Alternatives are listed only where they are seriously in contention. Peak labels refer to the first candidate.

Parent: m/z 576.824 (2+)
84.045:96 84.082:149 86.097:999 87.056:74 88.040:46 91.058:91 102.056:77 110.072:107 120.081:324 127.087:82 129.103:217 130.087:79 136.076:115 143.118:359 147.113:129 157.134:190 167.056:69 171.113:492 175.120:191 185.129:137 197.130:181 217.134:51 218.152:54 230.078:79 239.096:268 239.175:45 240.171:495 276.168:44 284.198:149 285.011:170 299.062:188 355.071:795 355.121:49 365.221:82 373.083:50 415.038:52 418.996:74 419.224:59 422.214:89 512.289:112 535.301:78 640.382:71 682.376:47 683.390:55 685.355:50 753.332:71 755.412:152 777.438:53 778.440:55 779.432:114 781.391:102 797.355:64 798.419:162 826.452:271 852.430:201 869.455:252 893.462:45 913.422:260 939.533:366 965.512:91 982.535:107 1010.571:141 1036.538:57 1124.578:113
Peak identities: 84.08 is imm K-NH3 | 86.10 is imm L/I | 88.04 is imm D | 120.08 is imm F | 129.10 is y1-H2O+ | 130.09 is y1-NH3+ | 143.12 is a2+ | 147.11 is y1+ | 171.11 is b2+ | 218.15 is y2+ | 284.20 is b3+ | 365.22 is y3+ | 512.29 is y4+ | 683.39 is y5+ | 781.39 is y6-NH3+ | 798.42 is y6+ | 852.43 is y7-NH3+ | 869.46 is y7+ | 965.51 is y8-NH3+ | 982.54 is y8+
Assignment: VALADK(carb)FFAK (90%)
Theoretical neutral mass: 1151.6339 Da; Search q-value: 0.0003; Observed mass: 1151.633 Da; Order taken from the database: V1-A2

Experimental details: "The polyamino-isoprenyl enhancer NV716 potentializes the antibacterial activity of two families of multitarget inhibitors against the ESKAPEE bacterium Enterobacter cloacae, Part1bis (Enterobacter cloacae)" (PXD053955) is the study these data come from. Organism of origin: Enterobacter cloacae. The sample: strain: ATCC 23355; material: cell lysate; extract: streptavidin enrichment of click-labelled proteins. Digestion protease: trypsin. Acquisition instrument: Q Exactive Plus. Fragments with a clear isotope pattern were recalculated as singly charged ions.